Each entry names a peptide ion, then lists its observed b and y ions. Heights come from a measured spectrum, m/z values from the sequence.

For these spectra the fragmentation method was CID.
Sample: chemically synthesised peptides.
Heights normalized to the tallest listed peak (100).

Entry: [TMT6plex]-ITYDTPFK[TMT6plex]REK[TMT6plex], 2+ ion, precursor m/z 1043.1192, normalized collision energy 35
343.254, 5 <b1>
376.276, 11 <y1>
444.302, 5 <b2>
505.318, 3 <y2>
607.365, 2 <b3>
631.903, 7 <y6^2>
661.419, 4 <y3>
682.427, 100 <y7^2>
722.392, 79 <b4>
739.940, 4 <y8^2>
790.964, 3 <b9^2>
821.472, 4 <y9^2>
823.440, 8 <b5>
855.485, 8 <b10^2>
871.996, 7 <y10^2>
920.493, 1 <b6>
1018.677, 3 <y4>
1067.561, 3 <b7>
1165.746, 3 <y5>
1262.798, 14 <y6>
1363.846, 63 <y7>
1424.819, 3 <b8>
1478.873, 6 <y8>
1580.920, 1 <b9>
1641.937, 4 <y9>
1709.963, 5 <b10>
1742.984, 9 <y10>

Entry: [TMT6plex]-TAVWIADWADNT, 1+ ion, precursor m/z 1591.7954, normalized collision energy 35
501.323, 16 <b3>
687.403, 31 <b4>
800.487, 36 <b5>
871.524, 23 <b6>
986.551, 100 <b7>
1091.479, 2 <y9>
1172.630, 26 <b8>
1243.667, 24 <b9>
1358.694, 54 <b10>
1472.737, 24 <b11>

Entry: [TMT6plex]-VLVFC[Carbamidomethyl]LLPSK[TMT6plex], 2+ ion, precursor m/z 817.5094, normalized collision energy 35
329.239, 15 <b1>
376.276, 12 <y1>
442.323, 26 <b2>
463.308, 4 <y2>
473.783, 1 <y6^2>
541.391, 31 <b3>
560.361, 100 <y3>
673.445, 26 <y4>
688.460, 18 <b4>
786.529, 12 <y5>
848.490, 20 <b5>
946.559, 20 <y6>
961.574, 40 <b6>
1074.658, 69 <b7>
1093.628, 40 <y7>
1192.696, 16 <y8>
1258.743, 2 <b9>
1305.780, 18 <y9>

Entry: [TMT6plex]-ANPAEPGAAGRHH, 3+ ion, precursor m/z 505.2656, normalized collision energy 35
156.077, 6 <y1>
289.151, 2 <y5^2>
324.670, 3 <y6^2>
353.181, 3 <y7^2>
401.707, 100 <y8^2>
415.250, 32 <b2>
449.237, 1 <y3>
466.228, 6 <y9^2>
550.273, 1 <y11^2>
577.295, 13 <y5>
583.340, 22 <b4>
611.331, 7 <b11^2>
648.332, 8 <y6>
679.860, 58 <b12^2>
705.354, 8 <y7>
712.383, 90 <b5>
802.407, 29 <y8>
866.457, 1 <b7>
931.449, 3 <y9>

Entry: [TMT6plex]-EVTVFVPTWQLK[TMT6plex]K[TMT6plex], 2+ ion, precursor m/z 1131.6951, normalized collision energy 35
359.213, 4 <b1>
376.276, 2 <y1>
458.281, 4 <b2>
559.329, 9 <b3>
658.397, 19 <b4>
679.932, 9 <y7^2>
729.466, 3 <y8^2>
733.534, 6 <y2>
803.000, 4 <y9^2>
805.466, 46 <b5>
846.618, 5 <y3>
852.534, 2 <y10^2>
903.058, 6 <y11^2>
904.534, 62 <b6>
944.061, 3 <b12^2>
952.592, 6 <y12^2>
974.676, 5 <y4>
1001.587, 1 <b7>
1102.635, 4 <b8>
1160.756, 4 <y5>
1261.803, 2 <y6>
1358.856, 100 <y7>
1457.924, 19 <y8>
1529.857, 2 <b11>
1604.993, 22 <y9>
1704.061, 5 <y10>
1805.109, 4 <y11>
1887.114, 2 <b12>
1904.177, 3 <y12>

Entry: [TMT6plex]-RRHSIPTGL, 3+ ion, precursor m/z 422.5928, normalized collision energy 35
132.102, 6 <y1>
189.123, 15 <y2>
271.690, 6 <b2^2>
290.171, 2 <y3>
340.219, 4 <b3^2>
362.703, 1 <y7^2>
383.735, 7 <b4^2>
386.271, 4 <b1>
387.224, 17 <y4>
440.277, 17 <b5^2>
440.754, 9 <y8^2>
488.804, 3 <b6^2>
500.308, 3 <y5>
539.328, 43 <b7^2>
542.372, 1 <b2>
567.838, 100 <b8^2>
724.399, 1 <y7>

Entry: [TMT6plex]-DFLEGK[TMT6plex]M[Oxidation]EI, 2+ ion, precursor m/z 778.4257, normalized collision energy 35
345.197, 57 <b1>
492.266, 31 <b2>
574.839, 57 <b6^2>
605.350, 40 <b3>
606.331, 10 <y8^2>
648.357, 22 <b7^2>
712.878, 88 <b8^2>
734.392, 100 <b4>
765.438, 4 <y4>
791.414, 7 <b5>
822.459, 53 <y5>
951.502, 25 <y6>
1064.586, 15 <y7>
1148.672, 22 <b6>
1211.654, 33 <y8>